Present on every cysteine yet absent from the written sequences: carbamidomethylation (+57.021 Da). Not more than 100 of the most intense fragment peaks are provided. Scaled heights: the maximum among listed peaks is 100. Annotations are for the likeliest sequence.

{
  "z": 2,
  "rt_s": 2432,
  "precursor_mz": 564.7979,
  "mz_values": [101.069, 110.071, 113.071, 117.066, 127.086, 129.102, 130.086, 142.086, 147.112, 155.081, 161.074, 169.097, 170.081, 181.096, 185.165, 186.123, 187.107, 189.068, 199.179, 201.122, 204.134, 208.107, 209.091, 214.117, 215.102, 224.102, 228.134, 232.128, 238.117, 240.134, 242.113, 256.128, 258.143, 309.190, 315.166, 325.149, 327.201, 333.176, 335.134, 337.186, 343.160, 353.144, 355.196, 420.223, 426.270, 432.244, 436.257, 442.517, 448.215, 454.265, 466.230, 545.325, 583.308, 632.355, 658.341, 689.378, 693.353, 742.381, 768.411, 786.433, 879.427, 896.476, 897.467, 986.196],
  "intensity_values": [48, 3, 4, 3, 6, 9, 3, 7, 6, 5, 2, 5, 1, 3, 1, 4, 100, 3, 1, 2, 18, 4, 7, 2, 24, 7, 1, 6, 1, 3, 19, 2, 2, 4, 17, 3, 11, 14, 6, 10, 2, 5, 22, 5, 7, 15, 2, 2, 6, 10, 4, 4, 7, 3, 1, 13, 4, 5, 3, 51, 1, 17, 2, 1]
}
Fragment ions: 187.107 a2; 786.433 y8; 101.069 imm Q; 215.102 b2; 355.196 internal PGSL; 242.113 internal PGS; 204.134 y2; 896.476 y9-H2O; 315.166 a3; 432.244 y4; 333.176 y3; 689.378 y7; 454.265 internal PGSLV; 129.102 y1-H2O; 583.308 internal PGSLVE; 224.102 internal PGS-H2O; 127.086 internal PG-CO; 147.112 y1; 155.081 internal PG; 545.325 y5; 186.123 y2-H2O; 130.086 y1-NH3; 240.134 internal GSL-H2O; 632.355 y6; 325.149 b3-H2O; 897.467 y9-NH3; 258.143 internal GSL; 201.122 internal SL; 343.160 b3; 228.134 internal VQ
Candidate peptides: {"DVQPGSLVEGK": "99%"}
PTMs: none; Formula: C48H81N13O18; Precursor mass error: -0.9 ppm; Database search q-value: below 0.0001; Protein match: DUF5723 domain-containing protein (HMPREF9195_00197, A0AA87TFG8); Neutral mass: 1127.581 Da; Residues whose order the peaks leave open: D1-V2

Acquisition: The sample: material: cell pellet. Digestion: trypsin. The peptides were measured on Q Exactive.